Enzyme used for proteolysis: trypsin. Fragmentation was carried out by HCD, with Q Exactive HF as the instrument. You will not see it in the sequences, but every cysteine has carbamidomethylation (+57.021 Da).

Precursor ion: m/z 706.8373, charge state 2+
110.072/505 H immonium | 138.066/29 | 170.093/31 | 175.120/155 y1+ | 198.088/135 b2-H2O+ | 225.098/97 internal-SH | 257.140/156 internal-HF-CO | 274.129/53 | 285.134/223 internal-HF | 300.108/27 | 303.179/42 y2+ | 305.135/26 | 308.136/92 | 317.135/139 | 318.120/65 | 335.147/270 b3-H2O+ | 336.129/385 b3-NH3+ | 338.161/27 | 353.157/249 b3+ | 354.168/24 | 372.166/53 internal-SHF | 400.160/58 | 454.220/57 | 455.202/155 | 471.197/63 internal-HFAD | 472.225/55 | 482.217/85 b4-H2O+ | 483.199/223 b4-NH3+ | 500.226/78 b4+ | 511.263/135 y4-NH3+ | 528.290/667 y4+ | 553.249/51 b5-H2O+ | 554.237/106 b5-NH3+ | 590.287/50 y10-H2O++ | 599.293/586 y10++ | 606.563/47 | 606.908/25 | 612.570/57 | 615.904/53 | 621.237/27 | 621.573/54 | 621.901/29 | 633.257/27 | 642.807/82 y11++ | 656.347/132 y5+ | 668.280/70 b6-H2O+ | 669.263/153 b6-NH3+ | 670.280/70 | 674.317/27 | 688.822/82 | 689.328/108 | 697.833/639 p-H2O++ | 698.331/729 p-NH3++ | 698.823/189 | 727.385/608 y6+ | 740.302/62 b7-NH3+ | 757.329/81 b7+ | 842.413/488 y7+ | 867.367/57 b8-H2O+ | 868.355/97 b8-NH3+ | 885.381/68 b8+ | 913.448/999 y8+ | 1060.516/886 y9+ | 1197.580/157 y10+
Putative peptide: QSHFADAQPQQR [secure]
PTMs: none
Molecular formula: C59H89N21O20
Explained intensity: 85%
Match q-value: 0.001
Measured neutral mass: 1411.660 Da
Order not shown by the fragments: P9-Q10